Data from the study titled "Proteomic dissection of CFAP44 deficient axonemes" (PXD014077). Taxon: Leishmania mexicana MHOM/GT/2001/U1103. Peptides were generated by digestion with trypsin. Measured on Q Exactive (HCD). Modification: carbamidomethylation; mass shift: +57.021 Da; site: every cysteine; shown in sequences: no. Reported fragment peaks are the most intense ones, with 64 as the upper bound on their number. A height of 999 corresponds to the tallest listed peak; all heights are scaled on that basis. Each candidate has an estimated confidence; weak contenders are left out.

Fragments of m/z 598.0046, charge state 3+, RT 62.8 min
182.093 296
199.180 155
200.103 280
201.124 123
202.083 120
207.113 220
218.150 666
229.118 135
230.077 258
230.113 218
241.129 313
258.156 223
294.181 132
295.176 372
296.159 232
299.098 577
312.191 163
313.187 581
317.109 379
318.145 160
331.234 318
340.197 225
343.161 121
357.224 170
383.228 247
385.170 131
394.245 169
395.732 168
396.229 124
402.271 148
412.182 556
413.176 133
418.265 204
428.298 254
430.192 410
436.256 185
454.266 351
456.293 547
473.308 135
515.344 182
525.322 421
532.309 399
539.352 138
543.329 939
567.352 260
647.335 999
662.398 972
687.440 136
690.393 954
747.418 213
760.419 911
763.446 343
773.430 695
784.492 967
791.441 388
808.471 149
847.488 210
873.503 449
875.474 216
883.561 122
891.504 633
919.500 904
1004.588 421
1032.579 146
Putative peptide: TRVVSFTQLIDNSIAK
Certainty: very strong, 99%
Modified residues: none; Elemental formula: C79H134N22O25; Matched intensity: 64%; Backbone bonds with an ion: 13 of 15; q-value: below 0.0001; Stretches of unproven order: T1-R2, A15-K16
Annotation:
182.093 296 n/a
199.180 155 n/a
200.103 280 n/a
201.124 123 y2-NH3
202.083 120 internal NS
207.113 220 n/a
218.150 666 y2
229.118 135 internal ID
230.077 258 internal DN
230.113 218 internal TQ
241.129 313 b2-NH3
258.156 223 b2
294.181 132 n/a
295.176 372 n/a
296.159 232 n/a
299.098 577 internal DNS-H2O
312.191 163 n/a
313.187 581 n/a
317.109 379 internal DNS
318.145 160 n/a
331.234 318 y3
340.197 225 b3-NH3
343.161 121 internal IDN
357.224 170 b3
383.228 247 n/a
385.170 131 n/a
394.245 169 n/a
395.732 168 n/a
396.229 124 n/a
402.271 148 n/a
412.182 556 n/a
413.176 133 n/a
418.265 204 y4
428.298 254 a4
430.192 410 internal IDNS
436.256 185 n/a
454.266 351 n/a
456.293 547 b4
473.308 135 n/a
515.344 182 n/a
525.322 421 n/a
532.309 399 y5
539.352 138 n/a
543.329 939 b5
567.352 260 n/a
647.335 999 y6
662.398 972 a6
687.440 136 n/a
690.393 954 b6
747.418 213 n/a
760.419 911 y7
763.446 343 a7
773.430 695 b7-H2O
784.492 967 n/a
791.441 388 b7
808.471 149 n/a
847.488 210 n/a
873.503 449 y8
875.474 216 n/a
883.561 122 n/a
891.504 633 a8
919.500 904 b8
1004.588 421 a9
1032.579 146 b9
Likely co-fragmented peptide: QALVPTLAALAK, 2+, precursor 598.37. Ions: b2 (200.103) | b3 (313.187) | y4 (402.271) | y5 (473.308) | y7 (687.440) | y8 (784.492) | y9 (883.561)